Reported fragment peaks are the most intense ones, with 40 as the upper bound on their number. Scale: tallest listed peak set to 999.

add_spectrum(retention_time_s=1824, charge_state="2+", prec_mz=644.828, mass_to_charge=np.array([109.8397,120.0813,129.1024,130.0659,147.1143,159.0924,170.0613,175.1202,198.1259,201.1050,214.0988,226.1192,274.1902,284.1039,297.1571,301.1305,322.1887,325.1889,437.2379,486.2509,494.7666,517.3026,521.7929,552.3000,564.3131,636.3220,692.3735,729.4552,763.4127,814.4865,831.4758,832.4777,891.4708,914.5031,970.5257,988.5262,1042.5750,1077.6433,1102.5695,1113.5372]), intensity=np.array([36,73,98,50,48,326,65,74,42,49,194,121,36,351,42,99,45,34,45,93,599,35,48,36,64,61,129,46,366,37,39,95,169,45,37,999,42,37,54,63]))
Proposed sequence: WNPQAQELFR
Conf.: 0.99
Runners-up: n/a
Modified residues: none
Elemental formula: C59H85N17O16
Bond coverage: 8 of 9
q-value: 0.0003
Source protein: Maltodextrin phosphorylase (SAMN02745219_00188, A0A1M6AL29)
Neutral mass: 1287.641 Da
Explained peaks:
- y8, 988.5262
- y8++, 494.7666
- y6, 763.4127
- b2-NH3, 284.1039
- immonium W, 159.0924
- y7, 891.4708
- y5, 692.3735
- internal PQ, 226.1192
- b2, 301.1305
- y8-NH3++, 486.2509
- y1, 175.1202
- immonium F, 120.0813
- y4, 564.3131
- y9, 1102.5695
- y7-H2O++, 437.2379
- y2, 322.1887
- internal PQ-CO, 198.1259
- internal PQA, 297.1571

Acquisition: The analysed material came from Desulfofundulus sp. TPOSR. Conditions of this sample: strain: TPOSR (DSM 110707); genome: GCF_011393055.1; material: cells; treatment: lactate (20 mM) as electron donor; time: mid-exponential phase. Proteins were cut into peptides with trypsin. The peptide ions were fragmented by HCD; the mass spectrometer was Orbitrap Exploris 480.